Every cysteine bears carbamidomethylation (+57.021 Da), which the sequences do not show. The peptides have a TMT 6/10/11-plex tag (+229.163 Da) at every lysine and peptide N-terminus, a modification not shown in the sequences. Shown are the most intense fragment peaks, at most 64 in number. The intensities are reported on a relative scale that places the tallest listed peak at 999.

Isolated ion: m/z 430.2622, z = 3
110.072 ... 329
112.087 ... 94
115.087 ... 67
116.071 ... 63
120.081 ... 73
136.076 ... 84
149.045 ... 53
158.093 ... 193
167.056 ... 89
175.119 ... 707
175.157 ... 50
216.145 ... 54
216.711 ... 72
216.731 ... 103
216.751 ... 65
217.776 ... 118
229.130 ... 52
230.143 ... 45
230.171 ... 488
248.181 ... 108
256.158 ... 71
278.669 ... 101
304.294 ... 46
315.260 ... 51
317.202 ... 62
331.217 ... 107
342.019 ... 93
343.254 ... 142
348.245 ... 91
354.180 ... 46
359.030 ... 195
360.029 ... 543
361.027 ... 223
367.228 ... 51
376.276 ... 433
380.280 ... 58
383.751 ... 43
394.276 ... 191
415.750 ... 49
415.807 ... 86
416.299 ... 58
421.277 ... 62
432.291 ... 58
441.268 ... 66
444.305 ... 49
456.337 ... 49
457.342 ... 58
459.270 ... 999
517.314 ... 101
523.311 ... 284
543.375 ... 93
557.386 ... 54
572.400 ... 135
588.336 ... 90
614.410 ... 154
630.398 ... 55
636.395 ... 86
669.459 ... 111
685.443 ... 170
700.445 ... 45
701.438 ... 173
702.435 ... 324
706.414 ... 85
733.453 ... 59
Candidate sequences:
* TQPPLM(+15.99)K	99%
Calculated mass: 1287.7626 Da
Matched intensity: 20%
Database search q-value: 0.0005
Organism: Rattus norvegicus
Neutral mass: 1287.765 Da
Fragment assignments: 230.17 [cleaved tag], 331.22 [b(1)], 367.23 [y(4)++], 376.28 [y(1)], 415.75 [y(5)++], 441.27 [b(2)-H2O], 523.31 [y(2)], 572.40 [y(3)-CH4SO], 636.40 [y(3)], 733.45 [y(4)]

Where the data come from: The sample was taken from Rattus norvegicus. Conditions of this sample: material: adenohypophysis; multiplexed conditions: negative control and GnRH (gonadorelin) treated. The protein sample was treated with trypsin for digestion. Acquired on Q Exactive HF with HCD.